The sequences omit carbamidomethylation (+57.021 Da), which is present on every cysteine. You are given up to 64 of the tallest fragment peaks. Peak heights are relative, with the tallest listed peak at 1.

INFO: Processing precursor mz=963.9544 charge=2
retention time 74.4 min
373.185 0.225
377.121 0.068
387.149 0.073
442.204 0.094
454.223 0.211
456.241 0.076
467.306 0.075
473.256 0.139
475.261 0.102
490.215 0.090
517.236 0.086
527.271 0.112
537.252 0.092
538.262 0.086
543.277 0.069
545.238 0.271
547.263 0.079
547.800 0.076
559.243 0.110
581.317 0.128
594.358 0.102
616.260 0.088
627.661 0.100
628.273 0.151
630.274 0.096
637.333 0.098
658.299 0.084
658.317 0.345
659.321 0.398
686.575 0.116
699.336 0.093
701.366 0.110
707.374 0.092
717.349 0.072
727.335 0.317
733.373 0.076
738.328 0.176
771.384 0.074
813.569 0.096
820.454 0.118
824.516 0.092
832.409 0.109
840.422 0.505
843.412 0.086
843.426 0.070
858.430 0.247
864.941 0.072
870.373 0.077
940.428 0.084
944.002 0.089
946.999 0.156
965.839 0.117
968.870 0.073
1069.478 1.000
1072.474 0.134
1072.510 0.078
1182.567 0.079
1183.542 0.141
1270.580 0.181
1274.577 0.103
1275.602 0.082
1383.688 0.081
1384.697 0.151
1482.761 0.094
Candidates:
1. VADCVISIPSFFTDAER | high
Mods: only the fixed ones | Calculated mass: 1925.9193 Da | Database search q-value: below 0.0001 | Observed mass: 1925.894 Da | Order not shown by the fragments: V1-V5, P9-F11, F12-T13, D14-R17
Assignments:
1069.48 y(9)
840.42 b(8)-H2O
658.32 b(6)
727.34 b(7)-H2O
545.24 b(5)
858.43 b(8)
373.19 internal CVI
738.33 y(6)
490.22 y(4)
517.24 a(5)
1182.57 y(10)

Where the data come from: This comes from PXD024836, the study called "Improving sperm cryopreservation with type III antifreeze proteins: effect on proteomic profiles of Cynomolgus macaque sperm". Experimental condition: organism: Macaca fascicularis; material: sperm. Proteins were cut into peptides with trypsin. Spectra from timsTOF Pro.